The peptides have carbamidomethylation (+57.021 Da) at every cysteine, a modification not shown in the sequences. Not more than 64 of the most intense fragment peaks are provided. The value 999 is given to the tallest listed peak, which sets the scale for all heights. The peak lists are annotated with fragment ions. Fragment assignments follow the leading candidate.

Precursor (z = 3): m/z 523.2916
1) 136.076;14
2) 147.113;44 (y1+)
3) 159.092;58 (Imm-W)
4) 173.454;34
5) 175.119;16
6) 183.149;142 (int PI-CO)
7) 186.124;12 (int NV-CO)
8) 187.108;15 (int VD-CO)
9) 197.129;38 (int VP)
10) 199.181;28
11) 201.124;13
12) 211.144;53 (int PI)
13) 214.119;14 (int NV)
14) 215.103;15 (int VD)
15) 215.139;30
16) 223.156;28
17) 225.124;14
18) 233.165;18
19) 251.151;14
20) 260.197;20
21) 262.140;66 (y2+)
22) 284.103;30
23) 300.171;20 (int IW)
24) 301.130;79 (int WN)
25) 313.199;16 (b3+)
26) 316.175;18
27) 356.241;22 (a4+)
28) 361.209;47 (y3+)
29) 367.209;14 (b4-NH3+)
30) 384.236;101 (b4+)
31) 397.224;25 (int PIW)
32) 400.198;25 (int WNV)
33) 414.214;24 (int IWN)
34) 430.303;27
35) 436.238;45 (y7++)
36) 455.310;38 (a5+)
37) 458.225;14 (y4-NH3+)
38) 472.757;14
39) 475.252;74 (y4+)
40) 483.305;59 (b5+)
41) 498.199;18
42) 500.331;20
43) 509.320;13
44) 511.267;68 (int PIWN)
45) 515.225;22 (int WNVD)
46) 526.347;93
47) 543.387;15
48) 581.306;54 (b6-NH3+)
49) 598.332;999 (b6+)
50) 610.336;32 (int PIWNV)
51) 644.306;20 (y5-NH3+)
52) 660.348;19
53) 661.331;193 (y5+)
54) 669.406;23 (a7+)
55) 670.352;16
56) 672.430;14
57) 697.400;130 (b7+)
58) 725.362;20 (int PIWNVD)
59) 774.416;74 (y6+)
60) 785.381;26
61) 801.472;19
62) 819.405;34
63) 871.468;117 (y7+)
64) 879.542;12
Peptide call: RGVAVDVPIWNVDK
Estimated confidence: very high
Modified residues: none
Elemental formula: C71H114N20O20
Calculated mass: 1566.8518 Da
Error: +0.7 ppm
Intensity explained: 82%
Precursor neutral mass: 1566.853 Da

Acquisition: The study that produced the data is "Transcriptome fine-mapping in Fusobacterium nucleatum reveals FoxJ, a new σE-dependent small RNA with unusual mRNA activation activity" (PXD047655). The sample analysed here came from Fusobacterium nucleatum subsp. nucleatum ATCC 23726. Sample details: strain: ATCC 23726; material: cells; genome: NZ_CP028109.1. The enzyme used for digestion was trypsin. Fragmentation: HCD; instrument: Orbitrap Fusion.